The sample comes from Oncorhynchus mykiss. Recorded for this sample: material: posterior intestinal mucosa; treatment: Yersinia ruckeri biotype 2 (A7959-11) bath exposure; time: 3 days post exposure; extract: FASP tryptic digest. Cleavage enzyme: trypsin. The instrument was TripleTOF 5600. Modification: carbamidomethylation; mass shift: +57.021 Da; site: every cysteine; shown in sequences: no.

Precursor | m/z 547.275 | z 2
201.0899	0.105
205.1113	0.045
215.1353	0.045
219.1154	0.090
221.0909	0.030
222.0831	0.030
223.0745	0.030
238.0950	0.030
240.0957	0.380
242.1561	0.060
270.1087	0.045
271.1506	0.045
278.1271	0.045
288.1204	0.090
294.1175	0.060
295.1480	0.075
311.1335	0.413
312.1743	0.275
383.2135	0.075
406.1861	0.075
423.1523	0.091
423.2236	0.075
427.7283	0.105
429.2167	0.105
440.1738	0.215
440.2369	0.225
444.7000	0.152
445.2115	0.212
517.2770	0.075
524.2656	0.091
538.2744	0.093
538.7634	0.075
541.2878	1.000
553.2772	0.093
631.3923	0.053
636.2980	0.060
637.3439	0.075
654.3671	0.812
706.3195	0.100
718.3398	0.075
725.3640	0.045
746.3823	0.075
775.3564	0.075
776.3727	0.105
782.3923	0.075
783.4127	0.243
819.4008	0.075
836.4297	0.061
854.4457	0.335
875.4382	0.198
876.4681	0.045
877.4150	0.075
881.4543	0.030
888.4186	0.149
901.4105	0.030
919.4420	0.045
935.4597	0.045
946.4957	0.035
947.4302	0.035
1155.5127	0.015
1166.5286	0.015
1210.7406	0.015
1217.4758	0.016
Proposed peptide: [Gln->pyro-Glu]-QQAEITQHR (confidence 0.99)
Calculated monoisotopic mass: 1092.5312 Da
Backbone bonds with an ion: 7 of 8
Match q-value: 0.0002
From protein: MHC class I alpha chain (Onmy-UBA, Q7YP06)
Species: Oncorhynchus mykiss
Stretches of unproven order: Q1-Q2
Fragment assignments: 222.0831 -> b_2-H2O, 223.0745 -> b_2-NH3, 240.0957 -> b_2, 271.1506 -> y_4++, 295.1480 -> y_2-NH3, 311.1335 -> b_3, 312.1743 -> y_2, 423.1523 -> b_4-NH3, 427.7283 -> y_7++, 440.1738 -> b_4, 440.2369 -> y_3, 524.2656 -> y_4-NH3, 538.2744 -> precursor-H2O++, 538.7634 -> precursor-NH3++, 541.2878 -> y_4, 636.2980 -> b_6-H2O, 637.3439 -> y_5-NH3, 654.3671 -> y_5, 783.4127 -> y_6, 836.4297 -> y_7-H2O, 854.4457 -> y_7, 901.4105 -> b_8-H2O, 919.4420 -> b_8